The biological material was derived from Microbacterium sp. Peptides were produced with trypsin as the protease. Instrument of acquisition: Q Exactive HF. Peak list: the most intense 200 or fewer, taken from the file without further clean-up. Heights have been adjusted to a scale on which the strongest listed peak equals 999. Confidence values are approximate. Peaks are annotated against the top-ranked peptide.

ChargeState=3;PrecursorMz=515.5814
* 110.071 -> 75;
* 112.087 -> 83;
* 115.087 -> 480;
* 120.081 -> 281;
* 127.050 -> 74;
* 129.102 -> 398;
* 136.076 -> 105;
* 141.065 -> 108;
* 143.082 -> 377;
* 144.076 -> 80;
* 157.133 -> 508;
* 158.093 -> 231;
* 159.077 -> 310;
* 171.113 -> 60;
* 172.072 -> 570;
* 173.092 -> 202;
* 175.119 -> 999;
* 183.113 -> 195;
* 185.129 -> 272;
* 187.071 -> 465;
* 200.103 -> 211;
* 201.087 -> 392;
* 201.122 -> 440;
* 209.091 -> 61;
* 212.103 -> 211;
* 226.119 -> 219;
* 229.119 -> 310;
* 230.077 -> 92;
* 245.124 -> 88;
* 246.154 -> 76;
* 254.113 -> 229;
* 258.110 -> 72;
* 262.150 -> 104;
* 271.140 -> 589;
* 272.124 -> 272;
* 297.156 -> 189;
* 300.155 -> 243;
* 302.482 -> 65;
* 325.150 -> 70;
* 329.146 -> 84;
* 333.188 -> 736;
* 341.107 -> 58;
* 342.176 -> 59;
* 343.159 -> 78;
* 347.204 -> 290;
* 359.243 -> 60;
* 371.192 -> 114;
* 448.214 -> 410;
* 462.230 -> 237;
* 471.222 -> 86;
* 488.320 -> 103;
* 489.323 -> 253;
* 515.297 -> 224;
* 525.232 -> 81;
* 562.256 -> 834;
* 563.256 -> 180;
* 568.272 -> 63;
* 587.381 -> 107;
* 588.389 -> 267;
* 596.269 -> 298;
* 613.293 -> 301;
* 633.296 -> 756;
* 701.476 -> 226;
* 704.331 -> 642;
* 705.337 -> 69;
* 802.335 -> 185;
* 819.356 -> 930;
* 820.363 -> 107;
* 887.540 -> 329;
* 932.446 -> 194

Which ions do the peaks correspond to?
112.087,immonium R-NH3
115.087,internal AA-CO
141.065,internal AS-H2O
143.082,internal AA
144.076,a2
157.133,internal AI-CO
158.093,y1-NH3
159.077,internal AS
171.113,internal VA
172.072,b2
173.092,internal AE-CO
175.119,y1
185.129,internal AI
187.071,internal DA
201.087,internal AE
201.122,internal ID-CO
229.119,internal ID
230.077,internal ND
245.124,y2-NH3
254.113,b3-NH3
258.110,internal DAA
262.150,y2
271.140,b3
272.124,internal AEA
300.155,internal VAE
325.150,b4-NH3
333.188,y3
342.176,b4
343.159,internal AEAA
371.192,internal VAEA
448.214,y4
471.222,b5
525.232,b6-NH3
562.256,y5
563.256,y5 isotope
596.269,b7-NH3
613.293,b7
633.296,y6
704.331,y7
705.337,y7 isotope
802.335,y8-NH3
819.356,y8
820.363,y8 isotope
932.446,y9

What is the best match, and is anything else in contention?
NGVAEAAIDAANDASR - 0.99